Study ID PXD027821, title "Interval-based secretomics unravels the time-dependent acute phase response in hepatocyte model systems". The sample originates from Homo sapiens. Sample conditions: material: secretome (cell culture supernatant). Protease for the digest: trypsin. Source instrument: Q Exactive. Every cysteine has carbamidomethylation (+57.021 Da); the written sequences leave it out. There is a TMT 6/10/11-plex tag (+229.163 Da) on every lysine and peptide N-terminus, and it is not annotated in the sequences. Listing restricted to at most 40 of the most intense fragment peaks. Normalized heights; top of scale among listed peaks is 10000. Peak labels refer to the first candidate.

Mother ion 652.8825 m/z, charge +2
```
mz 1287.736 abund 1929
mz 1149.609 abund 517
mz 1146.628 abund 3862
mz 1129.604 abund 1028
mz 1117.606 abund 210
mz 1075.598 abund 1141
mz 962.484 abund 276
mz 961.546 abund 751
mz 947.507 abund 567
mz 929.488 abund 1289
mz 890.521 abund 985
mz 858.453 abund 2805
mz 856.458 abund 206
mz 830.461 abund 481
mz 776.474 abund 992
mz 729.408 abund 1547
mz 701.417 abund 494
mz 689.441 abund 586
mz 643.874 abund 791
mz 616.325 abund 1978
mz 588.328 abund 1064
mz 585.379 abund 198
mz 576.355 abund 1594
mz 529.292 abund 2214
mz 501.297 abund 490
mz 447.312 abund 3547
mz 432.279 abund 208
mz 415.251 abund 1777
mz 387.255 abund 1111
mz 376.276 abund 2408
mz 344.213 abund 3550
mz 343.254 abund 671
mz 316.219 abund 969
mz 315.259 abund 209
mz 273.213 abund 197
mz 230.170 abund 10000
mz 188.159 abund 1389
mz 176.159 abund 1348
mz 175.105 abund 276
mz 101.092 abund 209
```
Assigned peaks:
| m/z | ion |
|---|---|
| 376.276 | y1 +K |
| 447.312 | y2 +A |
| 576.355 | y3 +E |
| 689.441 | y4 +L |
| 776.474 | y5 +S |
| 890.521 | y6 +N |
| 961.546 | y7 +A |
| 344.213 | b1 +N |
| 415.251 | b2 +A |
| 529.292 | b3 +N |
| 616.325 | b4 +S |
| 729.408 | b5 +L |
| 858.453 | b6 +E |
| 929.488 | b7 +A |
| 316.219 | a1 |
| 387.255 | a2 |
| 501.297 | a3 |
| 588.328 | a4 |
| 701.417 | a5 |
| 830.461 | a6 |
| 643.874 | prec-H2O++ |
| 230.170 | tag ion |
Leading candidate: NANSLEAK
Confidence: 0.99
Modifications: only the fixed ones
Formula: C50[13C]8H99N13[15N]2O18
Calculated monoisotopic mass: 1303.7502 Da
Precursor error: +0.2 ppm
Cleavages seen: 7 of 7
Organism: Homo sapiens
Measured neutral mass: 1303.750 Da
Residues the ladder does not order: none